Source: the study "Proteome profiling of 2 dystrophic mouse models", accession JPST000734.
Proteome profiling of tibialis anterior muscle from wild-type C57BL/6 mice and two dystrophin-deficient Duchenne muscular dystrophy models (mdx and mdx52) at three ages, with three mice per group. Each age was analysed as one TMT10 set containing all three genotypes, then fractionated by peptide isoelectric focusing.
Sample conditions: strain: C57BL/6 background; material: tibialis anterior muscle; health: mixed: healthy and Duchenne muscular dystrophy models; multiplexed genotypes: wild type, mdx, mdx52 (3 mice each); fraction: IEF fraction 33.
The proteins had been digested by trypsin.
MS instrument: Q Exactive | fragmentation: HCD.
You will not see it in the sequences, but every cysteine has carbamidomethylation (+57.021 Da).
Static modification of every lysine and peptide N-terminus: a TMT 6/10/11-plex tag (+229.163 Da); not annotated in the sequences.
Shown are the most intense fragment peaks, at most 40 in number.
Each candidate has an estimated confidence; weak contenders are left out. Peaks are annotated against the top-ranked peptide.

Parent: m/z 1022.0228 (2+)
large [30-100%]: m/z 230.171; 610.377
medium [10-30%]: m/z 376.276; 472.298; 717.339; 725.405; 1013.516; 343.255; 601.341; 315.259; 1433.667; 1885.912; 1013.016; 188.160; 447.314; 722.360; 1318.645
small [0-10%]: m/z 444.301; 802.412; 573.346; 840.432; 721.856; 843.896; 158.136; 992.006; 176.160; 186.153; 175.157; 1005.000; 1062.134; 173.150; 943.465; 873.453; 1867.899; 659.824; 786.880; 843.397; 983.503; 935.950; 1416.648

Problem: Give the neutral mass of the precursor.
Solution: 2042.031 Da, found by subtracting 1.00728 from the m/z and multiplying the difference by 2.

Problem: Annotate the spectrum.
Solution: 230.171 = tag ion | 315.259 = a_1 | 343.255 = b_1 | 376.276 = y_1 | 444.301 = a_2 | 447.314 = y_2 | 472.298 = b_2 | 573.346 = a_3 | 601.341 = b_3 | 610.377 = y_3 | 659.824 = b_10++ | 717.339 = b_11++ | 721.856 = y_11++ | 722.360 = y_11++ M+1 | 725.405 = y_4 | 802.412 = b_5 | 840.432 = y_5 | 873.453 = b_6 | 943.465 = b_7-NH3 | 1013.016 = prec-H2O++ | 1013.516 = prec-NH3++ | 1318.645 = b_10 | 1416.648 = b_11-NH3 | 1433.667 = b_11

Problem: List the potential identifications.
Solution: LEESNASSRDDYAK
Reliability: secure, 99%

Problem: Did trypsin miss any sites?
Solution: Total missed: 1 (after R9).

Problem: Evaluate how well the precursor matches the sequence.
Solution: Theory gives m/z 1022.0234; the error is then -0.6 ppm.

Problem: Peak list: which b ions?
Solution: b1, b2, b3, b5, b6, b10 and b11.